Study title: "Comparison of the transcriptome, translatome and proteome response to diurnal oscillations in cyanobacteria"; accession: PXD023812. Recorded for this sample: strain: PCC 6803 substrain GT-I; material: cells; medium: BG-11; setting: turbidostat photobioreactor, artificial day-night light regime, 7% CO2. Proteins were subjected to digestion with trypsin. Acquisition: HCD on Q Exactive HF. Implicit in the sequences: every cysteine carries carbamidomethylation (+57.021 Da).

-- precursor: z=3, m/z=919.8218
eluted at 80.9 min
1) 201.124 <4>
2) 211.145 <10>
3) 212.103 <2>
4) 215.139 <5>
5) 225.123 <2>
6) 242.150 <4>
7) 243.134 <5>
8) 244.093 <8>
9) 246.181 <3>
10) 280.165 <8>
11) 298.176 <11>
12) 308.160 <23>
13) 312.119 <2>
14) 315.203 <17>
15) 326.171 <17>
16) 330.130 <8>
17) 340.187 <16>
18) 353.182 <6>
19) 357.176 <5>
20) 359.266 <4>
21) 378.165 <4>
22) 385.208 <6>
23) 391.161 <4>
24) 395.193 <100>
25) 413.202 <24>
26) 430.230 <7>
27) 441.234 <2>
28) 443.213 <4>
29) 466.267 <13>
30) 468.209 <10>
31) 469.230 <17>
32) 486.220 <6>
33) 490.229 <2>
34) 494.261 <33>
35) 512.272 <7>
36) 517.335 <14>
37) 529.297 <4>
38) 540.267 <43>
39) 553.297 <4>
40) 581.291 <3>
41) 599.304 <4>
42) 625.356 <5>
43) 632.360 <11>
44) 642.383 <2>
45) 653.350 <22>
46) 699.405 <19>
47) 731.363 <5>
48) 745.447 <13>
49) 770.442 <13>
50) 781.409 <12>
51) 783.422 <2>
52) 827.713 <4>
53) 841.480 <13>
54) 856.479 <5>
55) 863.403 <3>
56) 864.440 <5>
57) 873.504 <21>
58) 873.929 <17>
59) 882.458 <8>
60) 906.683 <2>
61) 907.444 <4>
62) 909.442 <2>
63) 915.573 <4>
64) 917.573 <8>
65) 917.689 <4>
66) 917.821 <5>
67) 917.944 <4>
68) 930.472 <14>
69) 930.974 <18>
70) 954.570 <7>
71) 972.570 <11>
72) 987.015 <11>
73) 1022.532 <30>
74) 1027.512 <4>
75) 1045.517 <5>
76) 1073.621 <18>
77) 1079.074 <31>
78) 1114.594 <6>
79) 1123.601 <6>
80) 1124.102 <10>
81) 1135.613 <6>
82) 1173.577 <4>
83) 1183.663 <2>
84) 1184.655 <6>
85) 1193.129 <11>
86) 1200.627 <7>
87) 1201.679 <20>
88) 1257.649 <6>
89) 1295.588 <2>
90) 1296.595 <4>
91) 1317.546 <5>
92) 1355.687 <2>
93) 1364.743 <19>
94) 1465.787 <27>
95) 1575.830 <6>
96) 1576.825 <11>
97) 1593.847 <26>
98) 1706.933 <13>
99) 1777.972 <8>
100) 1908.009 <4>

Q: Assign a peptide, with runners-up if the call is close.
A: (-17.03)-QTISVPIEEAIQTYQTVQLDGTLVK
Posterior probability: 99%
Not ruled out: none found

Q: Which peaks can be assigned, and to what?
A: y2 at 246.181, y3 at 359.266, y5 at 517.335, y6 at 632.360, y7 at 745.447, y8 at 873.504, y9 at 972.570, y10 at 1073.621, y11 at 1201.679, y12 at 1364.743, y13 at 1465.787, y14 at 1593.847, y15 at 1706.933, y16 at 1777.972, y20^2 at 1123.601, b3 at 326.171, b4 at 413.202, b5 at 512.272, y8-NH3 at 856.479, y9-H2O at 954.570, y11-H2O at 1183.663, y11-NH3 at 1184.655, y14-H2O at 1575.830, y14-NH3 at 1576.825, y20-H2O^2 at 1114.594, b3-H2O at 308.160, b4-H2O at 395.193, b5-H2O at 494.261, a3 at 298.176, a4 at 385.208, internal IS at 201.124, internal PI at 211.145, internal TI at 215.139, internal IE-H2O at 225.123, internal IQ at 242.150, internal IE at 243.134, internal EEA-H2O at 312.119, internal EEA at 330.130, internal PIE at 340.187, internal QLD at 357.176, internal IEEA at 443.213, internal PIEE at 469.230, internal PIEEA at 540.267, internal PIEEAI at 653.350, y20^2 iso1 at 1124.102

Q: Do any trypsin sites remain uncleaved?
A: None.

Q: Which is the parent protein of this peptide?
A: ATP-dependent 6-phosphofructokinase 1 (pfkA1, P72830), residues 325 to 349.

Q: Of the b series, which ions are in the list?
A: b3, b4 and b5.

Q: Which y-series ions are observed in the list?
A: y2, y3, y5, y6, y7, y8, y9, y10, y11, y12, y13, y14, y15, y16 and y20.